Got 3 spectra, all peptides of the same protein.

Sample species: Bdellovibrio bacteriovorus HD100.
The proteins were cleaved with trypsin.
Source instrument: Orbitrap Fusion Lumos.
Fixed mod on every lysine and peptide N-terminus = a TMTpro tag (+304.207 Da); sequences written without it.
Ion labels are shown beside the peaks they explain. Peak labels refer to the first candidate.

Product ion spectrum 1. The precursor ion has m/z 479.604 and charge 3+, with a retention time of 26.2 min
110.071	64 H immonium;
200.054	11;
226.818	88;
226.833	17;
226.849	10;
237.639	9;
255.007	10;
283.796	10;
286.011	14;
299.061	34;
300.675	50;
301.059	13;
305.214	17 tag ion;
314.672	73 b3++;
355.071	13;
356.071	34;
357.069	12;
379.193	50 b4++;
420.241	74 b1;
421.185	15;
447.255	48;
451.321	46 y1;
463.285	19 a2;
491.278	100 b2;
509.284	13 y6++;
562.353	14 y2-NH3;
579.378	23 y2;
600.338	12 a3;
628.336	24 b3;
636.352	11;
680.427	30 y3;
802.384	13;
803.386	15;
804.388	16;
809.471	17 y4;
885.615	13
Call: DAHETQK
Confidence: very strong

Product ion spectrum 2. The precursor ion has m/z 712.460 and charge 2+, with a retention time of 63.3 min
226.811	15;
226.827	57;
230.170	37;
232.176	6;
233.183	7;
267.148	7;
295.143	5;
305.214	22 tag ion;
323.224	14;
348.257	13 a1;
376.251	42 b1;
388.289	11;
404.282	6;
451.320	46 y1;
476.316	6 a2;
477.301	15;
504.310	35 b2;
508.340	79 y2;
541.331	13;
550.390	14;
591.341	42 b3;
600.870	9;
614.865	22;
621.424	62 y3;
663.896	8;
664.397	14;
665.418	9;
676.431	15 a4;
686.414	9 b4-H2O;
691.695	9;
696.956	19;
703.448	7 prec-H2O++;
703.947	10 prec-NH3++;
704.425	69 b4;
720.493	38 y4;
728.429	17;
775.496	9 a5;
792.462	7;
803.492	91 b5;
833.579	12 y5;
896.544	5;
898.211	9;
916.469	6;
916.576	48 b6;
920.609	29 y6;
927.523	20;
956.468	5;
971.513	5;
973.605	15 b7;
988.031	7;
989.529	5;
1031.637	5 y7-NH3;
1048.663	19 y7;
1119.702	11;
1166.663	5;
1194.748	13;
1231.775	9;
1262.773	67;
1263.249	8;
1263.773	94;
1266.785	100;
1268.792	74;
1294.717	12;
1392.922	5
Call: AQSLVLGK
Confidence: very strong

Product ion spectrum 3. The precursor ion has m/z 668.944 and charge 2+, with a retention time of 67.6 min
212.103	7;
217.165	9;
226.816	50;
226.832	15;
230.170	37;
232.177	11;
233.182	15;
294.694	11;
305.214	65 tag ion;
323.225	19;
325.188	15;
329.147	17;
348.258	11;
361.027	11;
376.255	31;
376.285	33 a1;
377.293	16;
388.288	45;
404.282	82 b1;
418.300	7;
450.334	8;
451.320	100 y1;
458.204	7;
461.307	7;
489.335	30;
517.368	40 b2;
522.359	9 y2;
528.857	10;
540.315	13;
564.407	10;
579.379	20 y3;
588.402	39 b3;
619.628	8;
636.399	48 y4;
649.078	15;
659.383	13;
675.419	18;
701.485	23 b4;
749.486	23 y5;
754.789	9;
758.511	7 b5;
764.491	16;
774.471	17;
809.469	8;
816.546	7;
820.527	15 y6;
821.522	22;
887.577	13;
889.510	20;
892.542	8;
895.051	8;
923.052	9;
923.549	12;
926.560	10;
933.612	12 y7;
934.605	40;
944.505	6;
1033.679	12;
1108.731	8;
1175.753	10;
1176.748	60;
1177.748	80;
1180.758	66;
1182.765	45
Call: VLALGGAK
Confidence: very strong

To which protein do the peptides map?
Methylmalonate-semialdehyde dehydrogenase (mmsA, Q6MMT9).

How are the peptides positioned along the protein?
DAHETQK (56-62), VLALGGAK (250-257), AQSLVLGK (310-317).

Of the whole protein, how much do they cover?
A total of 23 of 491 residues (5%).